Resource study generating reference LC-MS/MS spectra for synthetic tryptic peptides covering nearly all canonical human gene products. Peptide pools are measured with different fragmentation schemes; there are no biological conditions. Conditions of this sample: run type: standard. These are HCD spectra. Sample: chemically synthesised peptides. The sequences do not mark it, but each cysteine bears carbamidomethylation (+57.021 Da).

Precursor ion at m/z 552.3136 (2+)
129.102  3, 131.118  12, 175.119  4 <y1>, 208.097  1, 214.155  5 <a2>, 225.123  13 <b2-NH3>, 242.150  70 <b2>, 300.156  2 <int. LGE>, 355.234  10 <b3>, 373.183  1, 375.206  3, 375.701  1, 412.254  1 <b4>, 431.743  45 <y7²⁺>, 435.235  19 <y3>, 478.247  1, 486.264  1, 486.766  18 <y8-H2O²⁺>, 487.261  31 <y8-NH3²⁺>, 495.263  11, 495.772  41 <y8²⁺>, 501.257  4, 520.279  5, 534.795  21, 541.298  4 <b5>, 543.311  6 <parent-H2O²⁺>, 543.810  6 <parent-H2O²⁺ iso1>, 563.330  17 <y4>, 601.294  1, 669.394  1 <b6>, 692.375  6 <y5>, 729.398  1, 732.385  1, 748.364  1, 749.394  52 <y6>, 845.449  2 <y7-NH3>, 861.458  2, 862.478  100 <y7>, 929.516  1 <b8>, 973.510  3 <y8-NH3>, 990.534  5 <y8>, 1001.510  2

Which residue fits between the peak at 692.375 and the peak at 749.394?
The distance between the peaks is 57.019, which fits the residue mass of glycine (G), 57.021.

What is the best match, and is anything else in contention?
IQLGEKPYR
How sure: 0.99
Could also be: -

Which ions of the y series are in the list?
y1, y3, y4, y5, y6, y7 and y8.